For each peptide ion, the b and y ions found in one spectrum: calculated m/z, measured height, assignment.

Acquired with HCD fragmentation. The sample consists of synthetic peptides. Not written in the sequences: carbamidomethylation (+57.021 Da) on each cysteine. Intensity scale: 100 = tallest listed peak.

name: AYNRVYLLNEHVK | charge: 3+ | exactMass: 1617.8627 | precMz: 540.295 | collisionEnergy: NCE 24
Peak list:
147.113 16% <y1>
235.108 16% <b2>
246.181 11% <y2>
383.240 10% <y3>
384.195 24% <b6²⁺>
440.737 20% <b7²⁺>
497.279 8% <b8²⁺>
505.252 7% <b4>
508.282 9% <y8²⁺>
512.283 22% <y4>
604.320 33% <b5>
626.326 86% <y5>
635.867 7% <y10²⁺>
687.352 21% <b11²⁺>
692.888 96% <y11²⁺>
736.886 11% <b12²⁺>
739.410 100% <y6>
767.383 50% <b6>
774.420 22% <y12²⁺>
852.494 38% <y7>
880.468 73% <b7>

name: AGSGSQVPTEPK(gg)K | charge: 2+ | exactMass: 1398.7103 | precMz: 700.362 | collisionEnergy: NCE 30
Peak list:
147.113 2% <y1>
216.098 2% <b3>
273.119 3% <b4>
360.151 4% <b5>
389.251 1% <y2>
486.303 30% <y3>
488.210 6% <b6>
587.278 14% <b7>
615.346 2% <y4>
716.394 2% <y5>
813.446 100% <y6>
912.515 14% <y7>
914.421 2% <b10>
1040.573 3% <y8>
1127.605 2% <y9>

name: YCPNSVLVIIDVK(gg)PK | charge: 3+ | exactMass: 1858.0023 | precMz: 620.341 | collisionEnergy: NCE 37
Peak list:
147.113 17% <y1>
244.166 72% <y2>
324.101 36% <b2>
486.303 76% <y3>
535.197 10% <b4>
585.372 63% <y4>
622.229 26% <b5>
700.399 100% <y5>
721.297 40% <b6>
813.483 97% <y6>
834.381 36% <b7>
926.567 48% <y7>
933.450 14% <b8>
1025.635 19% <y8>
1138.719 16% <y9>

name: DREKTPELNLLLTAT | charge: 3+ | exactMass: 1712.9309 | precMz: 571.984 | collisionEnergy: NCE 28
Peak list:
120.066 49% <y1>
191.103 25% <y2>
272.135 1% <b2>
292.150 8% <y3>
315.664 2% <b5²⁺>
405.234 2% <y4>
428.712 5% <b7²⁺>
485.254 6% <b8²⁺>
529.273 4% <b4>
542.275 11% <b9²⁺>
598.817 72% <b10²⁺>
630.321 8% <b5>
655.359 100% <b11²⁺>
711.901 43% <b12²⁺>
762.425 26% <b13²⁺>
797.944 8% <b14²⁺>
856.416 3% <b7>
969.500 5% <b8>
1196.627 1% <b10>
1309.711 2% <b11>

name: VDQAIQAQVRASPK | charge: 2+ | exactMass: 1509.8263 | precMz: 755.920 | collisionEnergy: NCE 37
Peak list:
147.113 10% <y1>
215.103 13% <b2>
244.166 26% <y2>
331.198 7% <y3>
343.161 53% <b3>
402.235 2% <y4>
414.198 41% <b4>
492.783 3% <y9²⁺>
527.282 2% <b5>
549.325 7% <y10²⁺>
558.336 10% <y5>
584.844 6% <y11²⁺>
648.873 3% <y12²⁺>
657.404 14% <y6>
706.386 3% <y13²⁺>
785.463 24% <y7>
856.500 60% <y8>
984.559 100% <y9>
1097.643 52% <y10>
1109.606 2% <b10>
1168.680 35% <y11>
1267.675 9% <b12>
1296.738 2% <y12>